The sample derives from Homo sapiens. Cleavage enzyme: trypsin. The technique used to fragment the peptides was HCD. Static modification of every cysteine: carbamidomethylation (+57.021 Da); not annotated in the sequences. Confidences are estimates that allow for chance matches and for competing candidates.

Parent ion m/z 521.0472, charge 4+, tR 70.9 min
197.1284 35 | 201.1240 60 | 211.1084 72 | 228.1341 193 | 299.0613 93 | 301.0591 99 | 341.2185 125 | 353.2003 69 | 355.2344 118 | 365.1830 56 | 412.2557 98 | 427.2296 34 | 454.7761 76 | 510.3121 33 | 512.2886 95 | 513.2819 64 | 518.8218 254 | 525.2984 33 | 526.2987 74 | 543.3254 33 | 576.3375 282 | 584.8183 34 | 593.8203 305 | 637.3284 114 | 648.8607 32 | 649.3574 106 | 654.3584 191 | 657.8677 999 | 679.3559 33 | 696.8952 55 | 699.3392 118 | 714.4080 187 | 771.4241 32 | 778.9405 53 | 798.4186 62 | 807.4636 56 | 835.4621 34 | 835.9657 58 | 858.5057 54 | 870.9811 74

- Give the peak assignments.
  * 355.2344 = y5++
* 518.8218 = y8++ +LVD
* 576.3375 = y9++ +D
* 657.8677 = y10++ +Y
* 714.4080 = y11++ +I
* 835.4621 = y13++ +NQ
* 870.9811 = y14++ +A
* 228.1341 = b2 +VQ
* 341.2185 = b3 +L
* 412.2557 = b4 +A
* 526.2987 = b5 +N
* 654.3584 = b6 +Q
* 807.4636 = y6-NH3
* 510.3121 = y8-NH3++
* 648.8607 = y10-H2O++
* 649.3574 = y10-NH3++
* 211.1084 = b2-NH3
* 637.3284 = b6-NH3
* 427.2296 = internal-QLAN
* 835.9657 = y13++ isotope

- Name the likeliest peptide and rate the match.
  VQLANQIYDLVDRHLRK (secure)